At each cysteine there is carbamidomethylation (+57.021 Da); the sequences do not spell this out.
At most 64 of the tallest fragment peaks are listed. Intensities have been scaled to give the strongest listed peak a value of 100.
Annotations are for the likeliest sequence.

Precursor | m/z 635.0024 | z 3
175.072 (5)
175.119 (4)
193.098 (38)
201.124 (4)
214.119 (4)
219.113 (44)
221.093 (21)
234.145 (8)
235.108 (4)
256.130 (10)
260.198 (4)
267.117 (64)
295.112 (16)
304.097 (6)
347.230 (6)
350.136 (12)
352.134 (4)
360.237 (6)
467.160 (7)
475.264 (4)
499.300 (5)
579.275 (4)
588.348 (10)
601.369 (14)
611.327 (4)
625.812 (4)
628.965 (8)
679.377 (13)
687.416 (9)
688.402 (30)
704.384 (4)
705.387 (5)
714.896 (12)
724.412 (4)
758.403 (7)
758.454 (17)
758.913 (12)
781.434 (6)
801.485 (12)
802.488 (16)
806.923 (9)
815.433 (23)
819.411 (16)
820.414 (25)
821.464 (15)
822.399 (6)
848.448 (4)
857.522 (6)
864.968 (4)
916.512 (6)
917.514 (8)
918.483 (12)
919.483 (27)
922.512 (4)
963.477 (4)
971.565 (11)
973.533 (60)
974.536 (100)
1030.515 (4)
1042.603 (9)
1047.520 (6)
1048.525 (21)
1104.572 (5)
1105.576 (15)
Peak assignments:
175.12 y1+ +R
360.24 y3+ +GK
475.26 y4+ +D
588.35 y5+ +I
687.42 y6+ +V
758.45 y7+ +A
857.52 y8+ +V
971.57 y9+ +N
1042.60 y10+ +A
679.38 y13++ +SDL
714.90 y14++ +A
815.43 y16++ +NS
864.97 y17++ +V
175.07 b2+ +SS
806.92 y16-NH3++
256.13 b3-H2O+
Leading candidate: SSVNSASDLANVAVIDGKR
Estimated confidence: firm, 99%
PTMs: none
Chemical formula: C78H135N25O30
Monoisotopic mass: 1901.9807 Da
Precursor error: +2.5 ppm
Backbone bonds with an ion: 13 of 18
Source protein: Elongator complex protein 1 (Elp1, G3H9F5)
Observed mass: 1901.985 Da
Stretches of unproven order: N4-S5, S7-L9, G17-K18
Likely co-fragmented peptide: YMGDLSGGQVLK, charge 2, m/z 634.32; its peaks: y2+ 260.20, b2+ 295.11, b3+ 352.13, b4+ 467.16, y6+ 601.37, y7+ 688.40, y8+ 801.49, y9+ 916.51, y10+ 973.53, y11+ 1104.57

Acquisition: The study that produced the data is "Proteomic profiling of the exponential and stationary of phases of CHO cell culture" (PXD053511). Biological source: Cricetulus griseus. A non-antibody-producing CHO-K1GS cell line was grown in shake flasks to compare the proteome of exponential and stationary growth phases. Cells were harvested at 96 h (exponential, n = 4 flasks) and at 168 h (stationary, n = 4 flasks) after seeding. The sample: strain: CHO-K1GS (non-antibody producing); material: cell pellet; medium: CD FortiCHO with 4 mM L-glutamine; treatment: cycloheximide before harvest; dose: 100 µg/ml for 5 min; time: 96 h (exponential phase). The proteins had been digested by trypsin. These are HCD spectra acquired on Orbitrap Eclipse.